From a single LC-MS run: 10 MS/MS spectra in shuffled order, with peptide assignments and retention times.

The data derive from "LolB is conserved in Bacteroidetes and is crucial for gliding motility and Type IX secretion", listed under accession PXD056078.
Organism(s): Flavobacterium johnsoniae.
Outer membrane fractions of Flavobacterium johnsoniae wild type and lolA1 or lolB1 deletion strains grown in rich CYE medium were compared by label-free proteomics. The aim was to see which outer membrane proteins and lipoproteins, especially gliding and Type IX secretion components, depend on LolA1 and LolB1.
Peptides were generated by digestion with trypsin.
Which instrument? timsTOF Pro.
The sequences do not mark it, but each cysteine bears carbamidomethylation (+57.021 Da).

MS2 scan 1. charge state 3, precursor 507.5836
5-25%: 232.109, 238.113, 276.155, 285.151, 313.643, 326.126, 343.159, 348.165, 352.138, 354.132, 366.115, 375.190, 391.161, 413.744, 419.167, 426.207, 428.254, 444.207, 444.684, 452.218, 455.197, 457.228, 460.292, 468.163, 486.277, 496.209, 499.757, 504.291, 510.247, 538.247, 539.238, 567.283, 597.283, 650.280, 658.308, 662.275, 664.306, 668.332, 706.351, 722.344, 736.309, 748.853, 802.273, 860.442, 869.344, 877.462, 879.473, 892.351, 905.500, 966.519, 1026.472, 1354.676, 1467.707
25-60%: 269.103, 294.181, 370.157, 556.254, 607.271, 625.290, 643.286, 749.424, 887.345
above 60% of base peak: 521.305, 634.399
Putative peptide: MHTVSSEDLNLFK (99%)
Peak annotations: 521.305 -> y4, 634.399 -> y5, 749.424 -> y6, 370.157 -> b3, 294.181 -> y2, 887.345 -> b8, 643.286 -> b6, 556.254 -> b5, 269.103 -> b2, 869.344 -> b8-H2O, 860.442 -> y7-H2O, 504.291 -> y4-NH3, 352.138 -> b3-H2O, 538.247 -> b5-H2O, 343.159 -> int(DLN), 375.190 -> int(TVSS)
Recorded at 35.0 min

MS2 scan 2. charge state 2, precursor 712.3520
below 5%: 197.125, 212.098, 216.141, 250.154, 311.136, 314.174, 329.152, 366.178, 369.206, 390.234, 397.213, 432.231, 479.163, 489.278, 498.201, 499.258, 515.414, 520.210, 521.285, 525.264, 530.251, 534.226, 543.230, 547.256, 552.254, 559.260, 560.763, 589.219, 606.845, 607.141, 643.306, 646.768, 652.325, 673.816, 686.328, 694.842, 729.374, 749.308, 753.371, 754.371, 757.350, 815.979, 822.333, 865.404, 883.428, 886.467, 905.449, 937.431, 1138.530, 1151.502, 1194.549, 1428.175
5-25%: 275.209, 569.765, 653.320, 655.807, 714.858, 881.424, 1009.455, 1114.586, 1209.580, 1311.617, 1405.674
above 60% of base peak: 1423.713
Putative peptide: LTAEQQTMMDKK (99%)
Peak annotations: 1209.580 -> y10, 275.209 -> y2, 881.424 -> y7, 569.765 -> y9^2, 653.320 -> b6-H2O, 655.807 -> y11^2, 754.371 -> b7-H2O, 521.285 -> y4, 197.125 -> b2-H2O, 390.234 -> y3, 525.264 -> b5-H2O, 560.763 -> y9-H2O^2, 479.163 -> int(TMMD), 753.371 -> y6, 1138.530 -> y9, 397.213 -> b4-H2O, 652.325 -> y5
Recorded at 15.2 min

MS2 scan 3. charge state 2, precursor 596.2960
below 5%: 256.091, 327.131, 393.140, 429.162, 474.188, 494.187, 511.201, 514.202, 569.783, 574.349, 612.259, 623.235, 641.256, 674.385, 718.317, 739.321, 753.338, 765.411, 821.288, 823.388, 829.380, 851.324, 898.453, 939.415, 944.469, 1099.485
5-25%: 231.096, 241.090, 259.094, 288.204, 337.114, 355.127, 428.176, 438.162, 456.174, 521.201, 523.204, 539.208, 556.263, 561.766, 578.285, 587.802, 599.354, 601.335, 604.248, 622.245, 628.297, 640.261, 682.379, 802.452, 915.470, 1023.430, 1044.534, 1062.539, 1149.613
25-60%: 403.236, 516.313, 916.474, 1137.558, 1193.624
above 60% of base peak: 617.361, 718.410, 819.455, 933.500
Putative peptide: EENTTTLDIR (99%)
Peak annotations: 718.410 -> y6, 617.361 -> y5, 933.500 -> y8, 819.455 -> y7, 516.313 -> y4, 916.474 -> y8-NH3, 403.236 -> y3, 288.204 -> y2, 355.127 -> b3-H2O, 456.174 -> b4-H2O, 1044.534 -> y9-H2O, 599.354 -> y5-H2O, 259.094 -> b2, 231.096 -> a2, 1062.539 -> y9, 474.188 -> b4
Recorded at 23.5 min

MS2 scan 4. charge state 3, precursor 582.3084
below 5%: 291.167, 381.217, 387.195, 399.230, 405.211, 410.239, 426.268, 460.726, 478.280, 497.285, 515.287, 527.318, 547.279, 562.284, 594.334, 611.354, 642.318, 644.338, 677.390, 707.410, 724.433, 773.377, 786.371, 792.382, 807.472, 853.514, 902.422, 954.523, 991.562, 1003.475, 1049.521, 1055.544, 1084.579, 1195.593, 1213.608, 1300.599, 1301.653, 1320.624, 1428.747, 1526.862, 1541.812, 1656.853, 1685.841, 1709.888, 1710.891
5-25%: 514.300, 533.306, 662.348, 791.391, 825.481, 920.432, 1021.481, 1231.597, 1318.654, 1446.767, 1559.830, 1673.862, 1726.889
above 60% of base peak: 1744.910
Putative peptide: ANLKSPLTEEEKNSGK (99%)
Peak annotations: 1744.910 -> prec, 1318.654 -> y12, 1446.767 -> y13, 1021.481 -> y9, 1559.830 -> y14, 920.432 -> y8, 791.391 -> y7, 1673.862 -> y15, 662.348 -> y6, 514.300 -> b5, 825.481 -> b8, 533.306 -> y5, 724.433 -> b7, 1213.608 -> y11-H2O, 902.422 -> y8-H2O, 611.354 -> b6, 515.287 -> y5-H2O, 405.211 -> y4, 1656.853 -> y15-NH3, 807.472 -> b8-H2O, 1003.475 -> y9-H2O, 387.195 -> y4-H2O, 644.338 -> y6-H2O, 1541.812 -> y14-H2O, 773.377 -> y7-H2O, 594.334 -> b6-NH3, 1428.747 -> y13-H2O, 954.523 -> b9, 1195.593 -> b11-NH3, 707.410 -> b7-NH3, 410.239 -> b4-NH3, 460.726 -> y8^2, 291.167 -> y3
Recorded at 16.6 min

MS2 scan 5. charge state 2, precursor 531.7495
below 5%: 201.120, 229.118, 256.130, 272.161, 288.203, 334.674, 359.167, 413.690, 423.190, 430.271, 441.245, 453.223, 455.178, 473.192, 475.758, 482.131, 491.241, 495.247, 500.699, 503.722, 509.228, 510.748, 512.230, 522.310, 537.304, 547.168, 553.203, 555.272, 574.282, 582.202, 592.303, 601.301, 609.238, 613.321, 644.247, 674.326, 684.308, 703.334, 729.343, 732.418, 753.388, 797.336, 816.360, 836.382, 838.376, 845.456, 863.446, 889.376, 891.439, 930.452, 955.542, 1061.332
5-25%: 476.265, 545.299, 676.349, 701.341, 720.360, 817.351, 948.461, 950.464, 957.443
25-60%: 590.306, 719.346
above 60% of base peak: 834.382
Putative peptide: DLDENGMIR (99%)
Peak annotations: 834.382 -> y7, 590.306 -> y5, 719.346 -> y6, 701.341 -> y6-H2O, 817.351 -> y7-NH3, 476.265 -> y4, 288.203 -> y2, 229.118 -> b2, 930.452 -> y8-NH3, 455.178 -> b4-H2O, 201.120 -> a2, 644.247 -> b6, 473.192 -> b4, 816.360 -> y7-H2O
Recorded at 24.9 min

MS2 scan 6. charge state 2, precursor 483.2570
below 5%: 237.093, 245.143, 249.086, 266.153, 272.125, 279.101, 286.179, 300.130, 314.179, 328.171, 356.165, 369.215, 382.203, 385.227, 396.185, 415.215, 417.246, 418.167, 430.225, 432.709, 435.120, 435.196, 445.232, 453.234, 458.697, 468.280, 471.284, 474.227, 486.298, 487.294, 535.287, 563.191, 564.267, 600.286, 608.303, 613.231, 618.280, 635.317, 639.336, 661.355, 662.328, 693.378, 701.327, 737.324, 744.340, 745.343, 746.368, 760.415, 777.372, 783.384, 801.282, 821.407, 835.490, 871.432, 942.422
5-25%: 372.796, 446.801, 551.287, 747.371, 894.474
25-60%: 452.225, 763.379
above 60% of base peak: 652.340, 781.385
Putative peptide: ALETVYNR (99%)
Peak annotations: 781.385 -> y6, 652.340 -> y5, 452.225 -> y3, 763.379 -> y6-H2O, 551.287 -> y4, 894.474 -> y7, 635.317 -> y5-NH3, 415.215 -> b4, 286.179 -> a3, 435.196 -> y3-NH3
Recorded at 19.3 min

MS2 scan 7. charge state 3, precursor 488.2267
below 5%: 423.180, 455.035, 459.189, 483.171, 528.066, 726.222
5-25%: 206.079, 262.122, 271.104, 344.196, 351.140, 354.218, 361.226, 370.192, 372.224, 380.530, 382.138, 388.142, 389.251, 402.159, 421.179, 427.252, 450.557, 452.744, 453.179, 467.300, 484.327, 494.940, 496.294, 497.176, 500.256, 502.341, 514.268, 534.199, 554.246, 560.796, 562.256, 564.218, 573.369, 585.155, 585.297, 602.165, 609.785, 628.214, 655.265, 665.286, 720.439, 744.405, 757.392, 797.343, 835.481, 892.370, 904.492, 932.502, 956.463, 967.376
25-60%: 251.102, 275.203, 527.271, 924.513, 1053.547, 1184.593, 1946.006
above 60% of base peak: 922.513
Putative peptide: DYMMSDFALNKK (99%)
Peak annotations: 922.513 -> y8, 1184.593 -> y10, 251.102 -> a2, 1053.547 -> y9, 275.203 -> y2, 527.271 -> y9^2, 389.251 -> y3, 573.369 -> y5, 720.439 -> y6, 372.224 -> y3-NH3, 452.744 -> y8-H2O^2, 502.341 -> y4, 484.327 -> y4-H2O, 904.492 -> y8-H2O, 382.138 -> a3, 835.481 -> y7, 628.214 -> b5
Recorded at 34.7 min

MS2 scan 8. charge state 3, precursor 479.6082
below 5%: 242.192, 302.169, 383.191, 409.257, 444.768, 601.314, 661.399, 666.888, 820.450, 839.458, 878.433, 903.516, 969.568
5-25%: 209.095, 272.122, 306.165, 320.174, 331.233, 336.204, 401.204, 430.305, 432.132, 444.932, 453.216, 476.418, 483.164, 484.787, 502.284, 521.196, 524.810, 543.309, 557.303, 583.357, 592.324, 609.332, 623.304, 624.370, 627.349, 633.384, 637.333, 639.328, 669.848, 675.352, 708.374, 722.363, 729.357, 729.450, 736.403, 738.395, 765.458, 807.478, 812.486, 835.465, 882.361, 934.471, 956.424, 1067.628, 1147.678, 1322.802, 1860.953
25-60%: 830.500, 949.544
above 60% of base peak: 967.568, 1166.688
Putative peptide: DGVVVHTGELVALK (99%)
Peak annotations: 967.568 -> y9, 830.500 -> y8, 949.544 -> y9-H2O, 583.357 -> y11^2, 729.450 -> y7, 812.486 -> y8-H2O, 624.370 -> y12-NH3^2, 1147.678 -> y11-H2O, 430.305 -> y4, 708.374 -> b7, 401.204 -> int(TGEL), 272.122 -> b3, 336.204 -> int(VVH), 524.810 -> y10-H2O^2, 331.233 -> y3, 383.191 -> b8^2, 661.399 -> y13^2
Recorded at 35.0 min

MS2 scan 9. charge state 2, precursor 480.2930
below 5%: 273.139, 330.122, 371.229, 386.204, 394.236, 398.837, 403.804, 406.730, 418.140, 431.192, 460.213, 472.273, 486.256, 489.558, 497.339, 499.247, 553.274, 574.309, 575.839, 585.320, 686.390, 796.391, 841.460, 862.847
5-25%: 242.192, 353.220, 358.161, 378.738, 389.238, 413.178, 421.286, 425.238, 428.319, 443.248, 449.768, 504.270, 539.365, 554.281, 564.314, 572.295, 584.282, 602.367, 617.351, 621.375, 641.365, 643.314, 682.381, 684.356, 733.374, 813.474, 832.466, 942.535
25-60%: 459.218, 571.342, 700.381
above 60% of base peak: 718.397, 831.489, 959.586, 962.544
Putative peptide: KLTIDEIK (99%)
Peak annotations: 718.397 -> y6, 831.489 -> y7, 700.381 -> b6, 571.342 -> b5, 358.161 -> int(IDE), 443.248 -> int(LTID), 617.351 -> y5, 389.238 -> y3, 504.270 -> y4, 813.474 -> b7, 682.381 -> b6-H2O, 371.229 -> y3-H2O, 486.256 -> y4-H2O
Recorded at 23.4 min

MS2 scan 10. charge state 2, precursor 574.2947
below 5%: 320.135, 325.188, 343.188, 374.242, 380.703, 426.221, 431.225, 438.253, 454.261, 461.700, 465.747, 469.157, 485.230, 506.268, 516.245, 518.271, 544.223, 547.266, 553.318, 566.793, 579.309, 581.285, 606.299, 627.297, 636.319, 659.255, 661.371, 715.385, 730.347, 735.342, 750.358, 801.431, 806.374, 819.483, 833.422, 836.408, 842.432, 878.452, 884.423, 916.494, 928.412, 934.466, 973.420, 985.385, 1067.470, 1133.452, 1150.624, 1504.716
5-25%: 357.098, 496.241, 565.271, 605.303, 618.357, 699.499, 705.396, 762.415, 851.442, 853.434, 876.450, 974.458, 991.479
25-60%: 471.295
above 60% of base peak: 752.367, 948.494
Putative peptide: GVDNGSFPNLK (99%)
Peak annotations: 471.295 -> y4, 991.479 -> y9, 705.396 -> y6, 876.450 -> y8, 618.357 -> y5, 974.458 -> y9-NH3, 762.415 -> y7, 496.241 -> y9^2, 325.188 -> int(PNL), 454.261 -> y4-NH3, 374.242 -> y3
Recorded at 28.6 min